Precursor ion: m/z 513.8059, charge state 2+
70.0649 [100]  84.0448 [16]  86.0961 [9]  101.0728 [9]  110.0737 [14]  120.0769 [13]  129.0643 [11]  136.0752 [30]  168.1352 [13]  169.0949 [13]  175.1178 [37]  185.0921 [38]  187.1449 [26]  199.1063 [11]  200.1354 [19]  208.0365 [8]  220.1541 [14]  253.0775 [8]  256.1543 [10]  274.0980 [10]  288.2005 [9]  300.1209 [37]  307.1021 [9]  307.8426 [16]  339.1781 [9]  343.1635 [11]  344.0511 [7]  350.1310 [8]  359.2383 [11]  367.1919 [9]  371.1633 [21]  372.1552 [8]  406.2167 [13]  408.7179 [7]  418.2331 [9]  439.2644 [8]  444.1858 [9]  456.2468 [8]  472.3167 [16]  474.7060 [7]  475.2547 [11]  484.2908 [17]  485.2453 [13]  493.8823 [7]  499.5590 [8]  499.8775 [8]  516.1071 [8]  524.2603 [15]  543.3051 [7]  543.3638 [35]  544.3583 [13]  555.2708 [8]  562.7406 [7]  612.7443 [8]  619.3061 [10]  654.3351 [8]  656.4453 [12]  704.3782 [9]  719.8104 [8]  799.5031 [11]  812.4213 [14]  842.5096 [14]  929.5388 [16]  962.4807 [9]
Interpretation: PSDAIALAIR
How sure: probable
Runners-up: none found
Modifications: none | Elemental formula: C45H79N13O14 | Calculated monoisotopic mass: 1025.5869 Da | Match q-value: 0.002 | Source protein: Bifunctional nuclease family protein (HFX_1613, I3R509) | Location: 110-119 | Order not shown by the fragments: none
Ions assigned:
* 70.0649 = immonium P
* 86.0961 = immonium L/I
* 175.1178 = y1
* 185.0921 = b2
* 288.2005 = y2
* 300.1209 = b3
* 343.1635 = a4
* 359.2383 = y3
* 371.1633 = b4
* 472.3167 = y4
* 543.3638 = y5
* 555.2708 = b6
* 656.4453 = y6
* 842.5096 = y8
* 929.5388 = y9

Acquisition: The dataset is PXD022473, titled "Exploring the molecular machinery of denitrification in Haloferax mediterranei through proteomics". organism=Haloferax mediterranei ATCC 33500. Experimental condition: strain: R-4 (ATCC 33500); material: membrane fraction (detergent micelles); genotype: wild type; treatment: anaerobic with 50 mM nitrate (denitrifying); time: 6 days anaerobic incubation; medium: 20% salt water with 0.5% yeast extract; extract: Triton X-100 solubilised membrane proteins; method: reversed-phase peptide LC, positive ESI QTOF, Auto MS/MS. Digestion: trypsin. The technique used to fragment the peptides was CID.